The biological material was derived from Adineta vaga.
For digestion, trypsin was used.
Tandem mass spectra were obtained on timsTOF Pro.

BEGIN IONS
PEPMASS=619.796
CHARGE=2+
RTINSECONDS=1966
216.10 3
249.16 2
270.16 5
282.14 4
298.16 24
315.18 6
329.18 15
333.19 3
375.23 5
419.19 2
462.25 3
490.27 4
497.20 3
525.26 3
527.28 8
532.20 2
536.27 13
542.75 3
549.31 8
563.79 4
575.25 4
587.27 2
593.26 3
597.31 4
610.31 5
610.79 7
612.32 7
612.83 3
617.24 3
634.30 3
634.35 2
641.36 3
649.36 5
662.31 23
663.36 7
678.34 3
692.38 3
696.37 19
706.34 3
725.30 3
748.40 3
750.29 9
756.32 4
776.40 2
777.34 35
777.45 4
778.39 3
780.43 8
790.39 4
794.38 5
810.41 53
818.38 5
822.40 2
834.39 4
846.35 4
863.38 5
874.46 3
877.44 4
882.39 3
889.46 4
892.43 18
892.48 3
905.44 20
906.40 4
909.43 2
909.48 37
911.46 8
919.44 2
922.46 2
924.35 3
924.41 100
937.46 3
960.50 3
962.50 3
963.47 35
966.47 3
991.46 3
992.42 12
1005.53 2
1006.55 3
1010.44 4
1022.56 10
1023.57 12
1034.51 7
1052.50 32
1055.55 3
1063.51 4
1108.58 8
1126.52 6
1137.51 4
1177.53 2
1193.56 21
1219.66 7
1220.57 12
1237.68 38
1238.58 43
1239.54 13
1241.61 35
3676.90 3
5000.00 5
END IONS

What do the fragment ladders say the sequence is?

The neutral mass calculated from the precursor m/z 619.796 and charge 2+ is 1237.577 Da.

The y-ion series, read from the C-terminus, with a start of 19.018 (water plus a proton):
y? 375.23: +356.21 = a gap of unknown composition
y? 490.27: +115.04 = D
y? 662.31: +172.04 = a gap that fits D + G (order open)
y? 777.34: +115.03 = D
y? 924.41: +147.07 = F
y? 1052.50: +128.09 = K
What remains between the final y ion and the whole peptide (MH+)? 186.08 = W

Reading from the N-terminal end, the b series starts at a proton (1.007):
b2 315.18: +314.17 = a gap that fits K + W (order open)
b3 462.25: +147.07 = F
b5 634.30: +172.05 = a gap that fits D + G (order open)

Given the precursor mass, the b ion at 634.30 and the y ion at 662.31 break bonds that are 57.02 apart: G
Given the precursor mass, the b ion at 634.30 and the y ion at 490.27 break bonds that are 115.02 apart: D

From these steps alone: WKFDGDD{356.21}.

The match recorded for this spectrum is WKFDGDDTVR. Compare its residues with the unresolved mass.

TVR accounts for the 356.21 gap (calc. 356.217).
The peptide's calculated mass is 1237.573 Da.

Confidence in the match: 99%
Annotated peaks:
- y3, 375.23
- y4, 490.27
- y6, 662.31
- y7, 777.34
- y8, 924.41
- y9, 1052.50
- b2, 315.18
- b3, 462.25
- b5, 634.30
- y5-H2O, 587.27
- y8-H2O, 906.40
- b2-NH3, 298.16
- b7-H2O, 846.35
- p-H2O(2+), 610.79
- p, 1238.58